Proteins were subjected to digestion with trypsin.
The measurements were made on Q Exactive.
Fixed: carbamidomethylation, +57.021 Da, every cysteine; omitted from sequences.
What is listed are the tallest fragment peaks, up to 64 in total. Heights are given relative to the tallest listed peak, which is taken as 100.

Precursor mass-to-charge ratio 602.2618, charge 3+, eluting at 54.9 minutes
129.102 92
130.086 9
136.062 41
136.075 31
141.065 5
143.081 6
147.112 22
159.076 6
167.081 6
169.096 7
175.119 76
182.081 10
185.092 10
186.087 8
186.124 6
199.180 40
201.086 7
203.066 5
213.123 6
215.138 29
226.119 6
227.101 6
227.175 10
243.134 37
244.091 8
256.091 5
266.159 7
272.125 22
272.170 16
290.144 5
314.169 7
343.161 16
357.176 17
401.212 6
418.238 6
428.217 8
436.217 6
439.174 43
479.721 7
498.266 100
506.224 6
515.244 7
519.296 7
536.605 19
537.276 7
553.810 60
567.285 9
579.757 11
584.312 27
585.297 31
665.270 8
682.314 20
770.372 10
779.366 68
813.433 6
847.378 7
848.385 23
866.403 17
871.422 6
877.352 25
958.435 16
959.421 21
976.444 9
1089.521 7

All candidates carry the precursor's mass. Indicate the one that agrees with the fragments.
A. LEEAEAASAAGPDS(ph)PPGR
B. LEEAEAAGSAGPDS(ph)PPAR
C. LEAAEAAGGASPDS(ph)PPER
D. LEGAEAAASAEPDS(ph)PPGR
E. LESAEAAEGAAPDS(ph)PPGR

The answer is C.

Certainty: almost certain
Marked peaks:
175.119: y1 +R
401.212: y3 +PE
498.266: y4 +P
665.270: y5 +S(ph)
877.352: y7 +PD
439.174: y7 2+
243.134: b2 +LE
314.169: b3 +A
585.297: b6 +AEA
770.372: b9 +AGG
682.314: y6-H3PO4
779.366: y7-H3PO4
866.403: y8-H3PO4
567.285: b6-H2O
215.138: a2
141.065: internal-AS-H2O
143.081: internal-AA
159.076: internal-AS
167.081: internal-SP-H2O
185.092: internal-SP
186.087: internal-AGG
201.086: internal-EA
227.101: internal-PE
272.125: internal-EAA
343.161: internal-AAEA